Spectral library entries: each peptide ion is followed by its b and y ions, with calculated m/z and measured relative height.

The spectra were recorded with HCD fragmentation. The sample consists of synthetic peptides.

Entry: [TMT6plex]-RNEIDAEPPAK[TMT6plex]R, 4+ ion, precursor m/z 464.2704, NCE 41
175.119 = 220 "y1"
193.639 = 60 "b1++"
250.661 = 60 "b2++"
315.182 = 270 "b3++"
350.737 = 90 "y4++"
371.724 = 40 "b4++"
386.271 = 20 "b1"
399.263 = 819 "y5++"
429.238 = 999 "b5++"
463.785 = 30 "y6++"
464.756 = 240 "b6++"
499.303 = 130 "y7++"
529.277 = 300 "b7++"
556.817 = 160 "y8++"
577.804 = 60 "b8++"
629.357 = 10 "b3"
700.467 = 60 "y4"
797.519 = 50 "y5"
857.468 = 100 "b5"
928.505 = 30 "b6"
1057.548 = 40 "b7"

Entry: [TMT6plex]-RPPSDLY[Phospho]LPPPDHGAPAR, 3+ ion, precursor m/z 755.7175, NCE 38
175.119 = 140 "y1"
304.667 = 60 "y6++"
334.208 = 40 "b4++"
343.209 = 100 "y3"
386.271 = 210 "b1"
391.722 = 999 "b5++"
410.707 = 90 "y8++"
448.264 = 330 "b6++"
459.233 = 470 "y9++"
471.267 = 120 "y5"
507.759 = 410 "y10++"
569.778 = 839 "b7++"
608.326 = 709 "y6"
626.320 = 380 "b8++"
674.847 = 120 "b9++"
723.373 = 180 "b10++"
782.436 = 130 "b5"
820.406 = 290 "y8"
895.520 = 30 "b6"
917.459 = 390 "y9"
940.441 = 30 "y17++"
1014.512 = 529 "y10"
1127.596 = 40 "y11"
1138.550 = 80 "b7"
1251.634 = 120 "b8"
1483.709 = 30 "y13"

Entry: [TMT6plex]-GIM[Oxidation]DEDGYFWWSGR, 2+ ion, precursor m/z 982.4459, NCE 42
175.119 = 500 "y1"
232.140 = 230 "y2"
287.192 = 959 "b1"
319.172 = 220 "y3"
400.276 = 500 "b2"
505.252 = 200 "y4"
547.311 = 90 "b3"
662.338 = 50 "b4"
691.331 = 140 "y5"
838.399 = 90 "y6"
906.408 = 30 "b6"
963.429 = 70 "b7"
1058.484 = 999 "y8"
1126.492 = 40 "b8"
1173.511 = 80 "y9"
1302.554 = 160 "y10"
1417.581 = 40 "y11"

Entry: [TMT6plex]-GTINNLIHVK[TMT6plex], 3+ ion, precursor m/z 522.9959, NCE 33
306.705 = 729 "y3++"
363.247 = 110 "y4++"
376.276 = 589 "y1"
388.239 = 70 "b2"
419.789 = 20 "y5++"
475.344 = 669 "y2"
501.323 = 120 "b3"
546.822 = 200 "b8++"
596.356 = 70 "b9++"
612.403 = 999 "y3"
615.366 = 240 "b4"
725.487 = 210 "y4"
729.409 = 719 "b5"
838.571 = 10 "y5"
842.493 = 480 "b6"
955.577 = 290 "b7"

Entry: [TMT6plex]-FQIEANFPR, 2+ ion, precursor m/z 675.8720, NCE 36
175.119 = 210 "y1"
272.172 = 380 "y2"
377.239 = 470 "b1"
419.240 = 150 "y3"
505.297 = 689 "b2"
533.283 = 90 "y4"
604.320 = 669 "y5"
618.381 = 440 "b3"
733.363 = 260 "y6"
747.424 = 729 "b4"
818.461 = 470 "b5"
846.447 = 350 "y7"
932.504 = 999 "b6"
974.505 = 509 "y8"
1079.572 = 320 "b7"

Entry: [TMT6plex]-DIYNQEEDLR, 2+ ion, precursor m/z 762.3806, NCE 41
175.119 = 410 "y1"
288.203 = 999 "y2"
345.197 = 589 "b1"
403.230 = 60 "y3"
458.281 = 270 "b2"
532.273 = 40 "y4"
621.345 = 180 "b3"
661.315 = 20 "y5"
735.387 = 140 "b4"
789.374 = 20 "y6"
863.446 = 60 "b5"
903.417 = 30 "y7"
992.489 = 50 "b6"
1066.480 = 50 "y8"
1121.531 = 20 "b7"
1179.564 = 100 "y9"
1236.558 = 60 "b8"

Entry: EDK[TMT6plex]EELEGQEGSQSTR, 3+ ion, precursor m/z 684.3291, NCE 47
175.119 = 709 "y1"
245.077 = 70 "b2"
276.167 = 160 "y2"
363.199 = 270 "y3"
366.192 = 60 "b4++"
491.257 = 190 "y4"
578.289 = 140 "y5"
602.335 = 649 "b3"
635.311 = 999 "y6"
731.377 = 619 "b4"
764.353 = 460 "y7"
860.420 = 509 "b5"
892.412 = 100 "y8"
949.433 = 400 "y9"
973.504 = 70 "b6"
1078.476 = 170 "y10"
1191.560 = 50 "y11"

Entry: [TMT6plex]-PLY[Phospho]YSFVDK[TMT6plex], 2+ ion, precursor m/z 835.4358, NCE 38
327.223 = 30 "b1"
376.276 = 999 "y1"
440.307 = 360 "b2"
491.303 = 250 "y2"
590.371 = 150 "y3"
683.337 = 330 "b3"
737.440 = 130 "y4"
824.472 = 220 "y5"
846.400 = 140 "b4"
933.432 = 70 "b5"
987.535 = 160 "y6"
1080.500 = 70 "b6"
1179.569 = 70 "b7"
1230.565 = 60 "y7"
1294.596 = 190 "b8"
1343.649 = 30 "y8"

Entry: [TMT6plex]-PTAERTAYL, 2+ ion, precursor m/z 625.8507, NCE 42
132.102 = 190 "y1"
295.165 = 609 "y2"
392.729 = 579 "b5++"
428.271 = 529 "b2"
443.253 = 210 "b6++"
478.772 = 260 "b7++"
499.308 = 799 "b3"
560.303 = 270 "b8++"
623.351 = 599 "y5"
628.350 = 999 "b4"
752.394 = 80 "y6"
823.431 = 210 "y7"
924.479 = 270 "y8"

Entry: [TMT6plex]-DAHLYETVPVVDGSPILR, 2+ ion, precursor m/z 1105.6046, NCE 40
175.119 = 500 "y1"
288.203 = 60 "y2"
345.197 = 869 "b1"
416.234 = 729 "b2"
498.340 = 140 "y4"
553.293 = 969 "b3"
585.372 = 40 "y5"
642.393 = 999 "y6"
666.377 = 390 "b4"
757.420 = 40 "y7"
829.441 = 140 "b5"
958.483 = 150 "b6"
1052.610 = 230 "y10"
1059.531 = 70 "b7"
1151.678 = 40 "y11"
1158.599 = 40 "b8"
1252.726 = 60 "y12"
1381.769 = 60 "y13"
1544.832 = 50 "y14"
1657.916 = 40 "y15"

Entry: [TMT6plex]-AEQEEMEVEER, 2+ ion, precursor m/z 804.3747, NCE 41
175.119 = 999 "y1"
301.207 = 390 "b1"
304.162 = 859 "y2"
430.250 = 430 "b2"
433.204 = 100 "y3"
461.203 = 10 "y7++"
532.273 = 320 "y4"
558.308 = 320 "b3"
661.315 = 70 "y5"
687.351 = 420 "b4"
792.356 = 220 "y6"
816.394 = 749 "b5"
921.398 = 140 "y7"
947.434 = 300 "b6"
1050.441 = 70 "y8"
1076.477 = 360 "b7"
1175.545 = 50 "b8"
1178.499 = 80 "y9"
1304.588 = 30 "b9"
1307.542 = 70 "y10"

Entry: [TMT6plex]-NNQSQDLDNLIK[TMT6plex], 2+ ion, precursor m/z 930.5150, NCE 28
344.213 = 200 "b1"
376.276 = 999 "y1"
458.256 = 140 "b2"
489.360 = 320 "y2"
586.315 = 220 "b3"
602.444 = 110 "y3"
673.347 = 150 "b4"
716.487 = 869 "y4"
801.405 = 140 "b5"
831.514 = 150 "y5"
916.432 = 639 "b6"
944.598 = 549 "y6"
1029.516 = 110 "b7"
1059.625 = 150 "y7"
1144.543 = 689 "b8"
1187.683 = 90 "y8"
1258.586 = 150 "b9"
1274.715 = 160 "y9"
1371.670 = 240 "b10"
1402.774 = 50 "y10"
1484.754 = 300 "b11"
1516.817 = 90 "y11"

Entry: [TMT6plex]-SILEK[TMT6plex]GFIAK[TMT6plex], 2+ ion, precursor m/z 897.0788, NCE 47
317.202 = 999 "b1"
376.276 = 350 "y1"
430.286 = 709 "b2"
447.313 = 280 "y2"
543.370 = 380 "b3"
543.850 = 40 "b6++"
560.397 = 100 "y3"
561.376 = 20 "y6++"
672.413 = 320 "b4"
707.465 = 40 "y4"
764.487 = 110 "y5"
1029.671 = 80 "b5"
1086.692 = 80 "b6"
1121.745 = 20 "y6"
1233.761 = 60 "b7"

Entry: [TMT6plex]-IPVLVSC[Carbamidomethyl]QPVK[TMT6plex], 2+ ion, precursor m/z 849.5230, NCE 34
343.254 = 999 "b1"
376.276 = 519 "y1"
440.307 = 80 "b2"
475.344 = 60 "y2"
539.375 = 200 "b3"
572.397 = 969 "y3"
652.460 = 220 "b4"
678.400 = 20 "y10++"
700.456 = 100 "y4"
751.528 = 120 "b5"
838.560 = 50 "b6"
860.486 = 140 "y5"
947.518 = 390 "y6"
998.591 = 40 "b7"
1046.587 = 170 "y7"
1126.649 = 80 "b8"
1159.671 = 120 "y8"
1258.739 = 30 "y9"
1322.770 = 10 "b10"
1355.792 = 460 "y10"